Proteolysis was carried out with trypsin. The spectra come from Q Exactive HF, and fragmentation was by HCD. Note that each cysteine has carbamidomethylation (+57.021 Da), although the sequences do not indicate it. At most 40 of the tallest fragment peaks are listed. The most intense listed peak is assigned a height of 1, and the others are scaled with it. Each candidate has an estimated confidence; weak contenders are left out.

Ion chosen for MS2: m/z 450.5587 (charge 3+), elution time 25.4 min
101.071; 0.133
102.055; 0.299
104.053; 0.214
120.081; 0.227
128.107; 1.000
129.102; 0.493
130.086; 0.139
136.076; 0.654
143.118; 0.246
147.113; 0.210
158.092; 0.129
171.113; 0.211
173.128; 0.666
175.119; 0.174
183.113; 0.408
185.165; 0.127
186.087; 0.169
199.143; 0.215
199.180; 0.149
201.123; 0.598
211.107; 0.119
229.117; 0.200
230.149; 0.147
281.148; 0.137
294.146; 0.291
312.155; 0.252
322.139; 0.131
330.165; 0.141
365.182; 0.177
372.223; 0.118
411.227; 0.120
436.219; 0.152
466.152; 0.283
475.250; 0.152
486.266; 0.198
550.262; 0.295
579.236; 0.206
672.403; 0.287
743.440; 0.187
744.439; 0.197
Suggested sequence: EVTVEEINAAM[Oxidation]K
Confidence: 99%
Next best: -
Mods: oxidation on M11 | Elemental formula: C56H96N14O22S | Calculated mass: 1348.6544 Da | Mass error: -0.1 ppm | Cleavages seen: 7 of 11 | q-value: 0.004 | Order not fixed by the main ion series: E1-V2, V4-I7
Fragment annotation: a1 102.055 | Imm-M 104.053 | y1-H2O 129.102 | y1-NH3 130.086 | y1 147.113 | a2 201.123 | b2-H2O 211.107 | b2 229.117 | y2-CH4SO 230.149 | y2 294.146 | b3-H2O 312.155 | b3 330.165 | y3 365.182 | y4-CH4SO 372.223 | b4-H2O 411.227 | y4 436.219 | y5-CH4SO 486.266 | y5 550.262